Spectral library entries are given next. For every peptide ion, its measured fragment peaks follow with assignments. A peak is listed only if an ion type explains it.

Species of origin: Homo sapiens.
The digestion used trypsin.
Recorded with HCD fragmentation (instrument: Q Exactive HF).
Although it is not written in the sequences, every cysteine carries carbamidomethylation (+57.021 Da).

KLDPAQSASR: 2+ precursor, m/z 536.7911
101.108;39 = a_1, 175.119;33 = y_1, 224.177;38 = b_2-H2O
225.161;24 = b_2-NH3, 242.187;27 = b_2, 339.205;38 = b_3-H2O
357.212;260 = b_3, 358.690;37 = y_7²⁺, 420.221;58 = y_4
548.287;22 = y_5, 619.320;63 = y_6, 716.369;999 = y_7
831.395;309 = y_8, 944.480;152 = y_9
Reliability: very high, 99%